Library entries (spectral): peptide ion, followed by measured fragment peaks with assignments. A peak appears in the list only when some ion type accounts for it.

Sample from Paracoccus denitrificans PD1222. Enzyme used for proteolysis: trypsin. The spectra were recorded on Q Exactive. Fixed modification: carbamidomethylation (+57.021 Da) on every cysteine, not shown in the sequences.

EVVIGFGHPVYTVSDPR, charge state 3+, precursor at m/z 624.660
136.076,11 [imm Y];
167.093,29 [internal GH-CO];
175.119,95 [y1];
185.165,51 [internal VI-CO];
195.088,20 [internal GH];
197.129,13 [internal PV];
201.124,268 [a2];
211.108,47 [b2-H2O];
213.160,12 [internal VI];
229.119,188 [b2];
254.161,19 [y2-H2O];
255.145,32 [y2-NH3];
272.172,1000 [y2];
310.176,49 [b3-H2O];
328.187,55 [b3];
342.156,12 [internal FGH];
399.178,65 [internal GFGH];
674.347,12 [y6];
716.354,29 [y13(2+)];
772.898,15 [y14(2+)];
837.411,26 [y7];
1033.532,139 [y9]
Est. probability: 0.99